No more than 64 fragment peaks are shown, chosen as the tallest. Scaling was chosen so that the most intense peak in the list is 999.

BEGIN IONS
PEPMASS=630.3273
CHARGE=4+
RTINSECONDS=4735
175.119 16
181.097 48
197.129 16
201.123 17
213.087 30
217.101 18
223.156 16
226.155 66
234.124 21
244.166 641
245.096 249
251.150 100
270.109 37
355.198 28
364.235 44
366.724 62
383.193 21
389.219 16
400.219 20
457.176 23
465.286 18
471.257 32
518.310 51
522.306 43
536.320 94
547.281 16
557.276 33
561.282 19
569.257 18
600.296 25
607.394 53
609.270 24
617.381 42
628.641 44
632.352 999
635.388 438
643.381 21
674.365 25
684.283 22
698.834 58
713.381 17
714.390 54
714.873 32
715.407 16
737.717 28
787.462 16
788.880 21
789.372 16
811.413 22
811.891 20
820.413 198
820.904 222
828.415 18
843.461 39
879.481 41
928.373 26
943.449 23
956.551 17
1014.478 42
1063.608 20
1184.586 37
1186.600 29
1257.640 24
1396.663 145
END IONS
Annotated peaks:
  244.166 y2
  643.381 y6
  843.461 y8
  956.551 y9
  1186.600 y11
  1257.640 y12
  820.413 y16 2+
  547.281 y16 3+
  628.641 y18 3+
  251.150 b2
  364.235 b3
  465.286 b4
  536.320 b5
  635.388 b6
  366.724 b7 2+
  879.481 b8
  226.155 y2-H2O
  811.413 y16-H2O 2+
  811.891 y16-NH3 2+
  518.310 b5-H2O
  617.381 b6-H2O
  223.156 a2
  607.394 a6
  197.129 int. VP
  213.087 int. PD
  217.101 int. PM[Oxidation]-CO
  245.096 int. PM[Oxidation]
  270.109 int. PDG
  383.193 int. PDGL
  400.219 int. GKVD
  457.176 int. PM[Oxidation]PD
  569.257 int. PDGLAD
Hits: {"LHLTAVPM[Oxidation]PDGLADDIEAGKVDPK": 0.99}
Calculated monoisotopic mass: 2517.2785 Da | Protein: Pyruvate kinase (WBGene00108891, A0A2A6BV53) | Residues: 596-619 | Taxon: Pristionchus pacificus

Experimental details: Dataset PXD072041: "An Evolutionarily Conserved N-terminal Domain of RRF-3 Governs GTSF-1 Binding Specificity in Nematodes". Organisms in this study: Caenorhabditis briggsae and Pristionchus pacificus. The study tests whether the nematode GTSF-1 binds the RNA-dependent RNA polymerase RRF-3, rather than PIWI, across nematode species, and maps the binding domain. Immunoprecipitation with mass spectrometry of GTSF-1 from gravid adult lysates of C. briggsae and P. pacificus was compared with rabbit IgG control pull-downs or gtsf-1 deletion animals, with 4 biological replicates. Conditions of this sample: material: whole animals (gravid adults); genotype: wild type; treatment: IgG control (rabbit IgG); time: adult; extract: immunoprecipitation. Cleaved with trypsin. Instrument = Q Exactive Plus; fragmentation = HCD.